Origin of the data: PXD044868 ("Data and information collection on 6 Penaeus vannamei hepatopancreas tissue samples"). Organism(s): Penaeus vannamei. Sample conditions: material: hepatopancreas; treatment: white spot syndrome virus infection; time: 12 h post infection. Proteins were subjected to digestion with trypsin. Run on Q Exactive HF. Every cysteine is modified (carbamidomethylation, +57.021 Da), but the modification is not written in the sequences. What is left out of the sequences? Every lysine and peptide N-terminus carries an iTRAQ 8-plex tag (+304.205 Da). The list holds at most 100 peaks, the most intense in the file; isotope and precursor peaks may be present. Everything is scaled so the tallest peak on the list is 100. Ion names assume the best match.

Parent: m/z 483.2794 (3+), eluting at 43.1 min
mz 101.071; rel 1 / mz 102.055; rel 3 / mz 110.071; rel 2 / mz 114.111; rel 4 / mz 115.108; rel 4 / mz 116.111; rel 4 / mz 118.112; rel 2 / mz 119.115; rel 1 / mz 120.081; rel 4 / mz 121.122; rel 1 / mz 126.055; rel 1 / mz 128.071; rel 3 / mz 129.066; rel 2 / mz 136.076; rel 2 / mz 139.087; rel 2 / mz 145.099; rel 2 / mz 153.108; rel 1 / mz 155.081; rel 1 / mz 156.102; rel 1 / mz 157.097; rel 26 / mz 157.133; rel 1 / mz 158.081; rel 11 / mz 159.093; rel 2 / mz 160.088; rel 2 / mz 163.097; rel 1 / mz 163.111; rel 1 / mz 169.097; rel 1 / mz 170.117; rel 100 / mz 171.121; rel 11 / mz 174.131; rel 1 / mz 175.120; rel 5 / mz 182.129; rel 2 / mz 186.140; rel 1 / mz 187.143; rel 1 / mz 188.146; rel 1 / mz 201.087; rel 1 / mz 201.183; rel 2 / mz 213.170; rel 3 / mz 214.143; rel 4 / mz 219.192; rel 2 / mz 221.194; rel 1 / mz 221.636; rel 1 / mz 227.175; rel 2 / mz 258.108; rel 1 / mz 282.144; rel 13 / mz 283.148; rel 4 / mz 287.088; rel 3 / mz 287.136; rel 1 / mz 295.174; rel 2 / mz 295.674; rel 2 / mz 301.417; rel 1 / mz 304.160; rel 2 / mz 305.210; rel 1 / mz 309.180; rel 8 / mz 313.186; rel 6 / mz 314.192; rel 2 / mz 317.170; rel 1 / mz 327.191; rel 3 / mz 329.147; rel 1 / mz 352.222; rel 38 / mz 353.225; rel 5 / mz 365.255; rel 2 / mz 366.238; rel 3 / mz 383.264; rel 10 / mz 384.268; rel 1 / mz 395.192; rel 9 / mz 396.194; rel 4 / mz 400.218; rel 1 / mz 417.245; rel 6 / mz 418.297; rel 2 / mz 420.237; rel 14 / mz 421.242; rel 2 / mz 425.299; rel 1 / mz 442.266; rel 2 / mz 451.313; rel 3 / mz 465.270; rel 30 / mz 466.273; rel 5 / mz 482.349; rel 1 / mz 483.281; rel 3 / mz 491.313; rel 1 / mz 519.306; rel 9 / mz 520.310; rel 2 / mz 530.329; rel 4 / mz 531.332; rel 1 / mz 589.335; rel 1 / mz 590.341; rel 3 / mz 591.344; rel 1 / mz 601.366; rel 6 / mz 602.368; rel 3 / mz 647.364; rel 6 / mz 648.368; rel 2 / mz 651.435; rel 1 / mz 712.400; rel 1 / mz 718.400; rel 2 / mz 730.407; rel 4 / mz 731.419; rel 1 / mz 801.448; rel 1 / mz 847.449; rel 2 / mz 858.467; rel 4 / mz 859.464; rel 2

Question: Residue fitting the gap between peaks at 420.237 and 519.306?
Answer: The interval measures 99.069 and matches valine (V), residue mass 99.068.

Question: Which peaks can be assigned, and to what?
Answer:
m/z 175.120: y1
m/z 304.160: y2
m/z 417.245: y3
m/z 530.329: y4
m/z 601.366: y5
m/z 730.407: y6
m/z 801.448: y7
m/z 858.467: y8
m/z 420.237: b1
m/z 519.306: b2
m/z 590.341: b3
m/z 647.364: b4
m/z 718.400: b5
m/z 847.449: b6
m/z 287.136: y2-NH3
m/z 400.218: y3-NH3
m/z 712.400: y6-H2O
m/z 491.313: a2
m/z 102.055: imm(E)
m/z 305.210: cleaved tag
m/z 114.111: tag reporter
m/z 115.108: tag reporter
m/z 116.111: tag reporter
m/z 118.112: tag reporter
m/z 119.115: tag reporter
m/z 121.122: tag reporter
m/z 421.242: b1 isotope
m/z 520.310: b2 isotope
m/z 531.332: y4 isotope
m/z 591.344: b3 isotope
m/z 602.368: y5 isotope
m/z 648.368: b4 isotope
m/z 859.464: y8 isotope

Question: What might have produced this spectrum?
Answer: DVAGAEALLER, probability 90%